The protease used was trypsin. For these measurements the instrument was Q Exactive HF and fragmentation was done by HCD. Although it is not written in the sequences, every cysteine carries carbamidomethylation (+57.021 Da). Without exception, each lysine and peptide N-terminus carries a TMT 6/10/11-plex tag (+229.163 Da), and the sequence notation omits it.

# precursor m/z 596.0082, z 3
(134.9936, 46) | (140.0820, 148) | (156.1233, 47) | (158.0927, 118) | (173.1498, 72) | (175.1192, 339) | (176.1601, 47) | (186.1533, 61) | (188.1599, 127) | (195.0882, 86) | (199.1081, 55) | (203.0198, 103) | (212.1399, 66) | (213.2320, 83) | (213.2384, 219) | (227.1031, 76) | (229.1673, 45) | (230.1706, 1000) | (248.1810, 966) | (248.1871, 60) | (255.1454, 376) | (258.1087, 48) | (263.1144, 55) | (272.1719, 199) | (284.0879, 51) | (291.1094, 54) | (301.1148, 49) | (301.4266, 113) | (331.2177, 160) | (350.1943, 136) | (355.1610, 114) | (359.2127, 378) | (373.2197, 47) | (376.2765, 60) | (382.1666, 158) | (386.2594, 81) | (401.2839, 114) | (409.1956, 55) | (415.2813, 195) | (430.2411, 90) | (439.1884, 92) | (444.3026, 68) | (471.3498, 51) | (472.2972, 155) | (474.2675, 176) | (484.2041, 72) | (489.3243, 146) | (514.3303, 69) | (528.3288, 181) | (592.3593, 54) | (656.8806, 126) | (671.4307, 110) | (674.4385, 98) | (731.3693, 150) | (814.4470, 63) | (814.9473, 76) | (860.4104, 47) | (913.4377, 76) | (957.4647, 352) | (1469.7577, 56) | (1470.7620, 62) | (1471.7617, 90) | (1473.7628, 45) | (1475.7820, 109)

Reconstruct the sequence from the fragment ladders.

The neutral mass of the precursor (m/z 596.0082, 3+) is 1785.003 Da.

Reading from the C-terminal end, the y series starts at water plus a proton (19.018):
y1 175.1192: +156.1014 = R
y2 272.1719: +97.0527 = P
y3 373.2197: +101.0478 = T
y4 474.2675: +101.0478 = T
y6 731.3693: +257.1018 = perhaps A + W, or C(+57.02) + P, or E + Q (order unknown)
y7 860.4104: +129.0411 = E
y8 957.4647: +97.0543 = P
MH+ - last y ion: 828.55 = residues not identified by this step

The b series goes from the N-terminus, and its starting value is a proton (1.007):
b1 359.2127: +358.2054 = E with the terminal +229.16
b2 472.2972: +113.0845 = L/I

b 472.2972 plus y 957.4647 differs from the neutral mass plus two protons by 357.26 = K(+229.16)

That gives ELKPE{257.1018}TTPR; these steps do not settle the rest. Each L may be isoleucine.

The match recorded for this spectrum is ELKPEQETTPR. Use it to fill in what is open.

Gap 257.1018 -> QE (257.101)
Whole peptide: calculated 1785.004 Da, measured 1785.003.

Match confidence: 99%
Assigned peaks: 158.0927: y1-17, 175.1192: y1, 230.1706: cleaved tag, 255.1454: y2-17, 272.1719: y2, 331.2177: a1, 355.1610: internal PEQ, 359.2127: b1, 373.2197: y3, 415.2813: b3^2, 444.3026: a2, 472.2972: b2, 474.2675: y4, 484.2041: internal PEQE, 528.3288: b5^2, 592.3593: b6^2, 656.8806: b7^2, 731.3693: y6, 860.4104: y7, 957.4647: y8